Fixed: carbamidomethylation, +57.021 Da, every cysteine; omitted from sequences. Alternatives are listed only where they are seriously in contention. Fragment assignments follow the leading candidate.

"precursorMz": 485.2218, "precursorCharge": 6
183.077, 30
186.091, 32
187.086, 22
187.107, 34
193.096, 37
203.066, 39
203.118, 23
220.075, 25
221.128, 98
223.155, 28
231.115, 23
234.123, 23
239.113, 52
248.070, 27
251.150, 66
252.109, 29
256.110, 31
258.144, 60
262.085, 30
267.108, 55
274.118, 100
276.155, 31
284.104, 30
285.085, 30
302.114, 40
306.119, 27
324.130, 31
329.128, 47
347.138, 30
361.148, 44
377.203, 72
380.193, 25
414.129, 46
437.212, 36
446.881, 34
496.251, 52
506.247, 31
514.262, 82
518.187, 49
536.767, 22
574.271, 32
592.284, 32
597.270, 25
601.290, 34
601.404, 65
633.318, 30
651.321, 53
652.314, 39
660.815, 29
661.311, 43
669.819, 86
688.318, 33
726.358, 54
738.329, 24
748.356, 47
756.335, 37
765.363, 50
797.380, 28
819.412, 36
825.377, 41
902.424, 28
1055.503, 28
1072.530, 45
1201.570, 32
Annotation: 276.155 -> y2, 377.203 -> y3, 514.262 -> y4, 651.321 -> y5, 765.363 -> y6, 902.424 -> y7, 1072.530 -> y9, 536.767 -> y9²⁺, 1201.570 -> y10, 601.290 -> y10²⁺, 669.819 -> y11²⁺, 446.881 -> y11³⁺, 726.358 -> y12²⁺, 819.412 -> y14²⁺, 203.066 -> b2, 518.187 -> b4, 258.144 -> y2-H2O, 496.251 -> y4-H2O, 1055.503 -> y9-NH3, 592.284 -> y10-H2O²⁺, 660.815 -> y11-H2O²⁺, 661.311 -> y11-NH3²⁺, 361.148 -> a3, 187.107 -> int(SV), 220.075 -> int(CS-CO), 223.155 -> int(LH-CO), 239.113 -> int(HT), 248.070 -> int(CS), 251.150 -> int(LH), 252.109 -> int(HN), 262.085 -> int(TC), 267.108 -> int(HE), 274.118 -> int(N(+0.98)W-CO), 302.114 -> int(N(+0.98)W), 306.119 -> int(HEG-H2O), 324.130 -> int(HEG), 329.128 -> int(CSV-H2O), 347.138 -> int(CSV), 380.193 -> int(LHE), 437.212 -> int(LHEG)
ID: SN(+0.98)WEAGNTFTCSVLHEGLHNHHTEK
Posterior probability: 90%
Modifications: deamidation on N2
Molecular formula: C124H180N38O42S
Intensity explained: 67%
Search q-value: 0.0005
Neutral mass: 2905.287 Da

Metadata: Enzyme used for proteolysis: trypsin. Instrument = Q Exactive; fragmentation = HCD.